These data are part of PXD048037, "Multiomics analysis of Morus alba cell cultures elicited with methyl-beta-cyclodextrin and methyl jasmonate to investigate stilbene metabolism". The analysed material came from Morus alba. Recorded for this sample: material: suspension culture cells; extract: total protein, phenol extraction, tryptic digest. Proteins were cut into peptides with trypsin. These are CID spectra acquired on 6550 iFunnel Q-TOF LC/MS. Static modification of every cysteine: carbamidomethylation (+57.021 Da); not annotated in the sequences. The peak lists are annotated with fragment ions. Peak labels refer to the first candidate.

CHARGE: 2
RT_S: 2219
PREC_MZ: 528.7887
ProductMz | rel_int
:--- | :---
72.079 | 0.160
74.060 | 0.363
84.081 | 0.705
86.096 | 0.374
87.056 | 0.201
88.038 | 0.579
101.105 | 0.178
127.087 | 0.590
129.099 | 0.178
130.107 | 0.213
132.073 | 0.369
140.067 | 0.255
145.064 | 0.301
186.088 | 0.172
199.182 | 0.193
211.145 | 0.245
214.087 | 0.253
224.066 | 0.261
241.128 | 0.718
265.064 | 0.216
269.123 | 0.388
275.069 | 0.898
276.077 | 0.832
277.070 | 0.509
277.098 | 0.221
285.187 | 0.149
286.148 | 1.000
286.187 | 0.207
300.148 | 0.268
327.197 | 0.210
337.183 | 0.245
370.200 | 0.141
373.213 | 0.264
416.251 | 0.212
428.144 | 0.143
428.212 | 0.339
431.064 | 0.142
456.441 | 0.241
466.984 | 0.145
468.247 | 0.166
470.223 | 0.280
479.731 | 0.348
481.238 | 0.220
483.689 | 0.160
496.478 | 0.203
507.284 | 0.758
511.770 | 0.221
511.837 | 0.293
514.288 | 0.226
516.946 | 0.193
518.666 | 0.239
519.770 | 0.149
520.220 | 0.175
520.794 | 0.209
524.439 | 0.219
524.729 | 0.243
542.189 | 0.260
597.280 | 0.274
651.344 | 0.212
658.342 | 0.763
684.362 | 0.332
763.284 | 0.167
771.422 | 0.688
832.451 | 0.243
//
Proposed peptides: no peptide assigned
Measured neutral mass: 1055.563 Da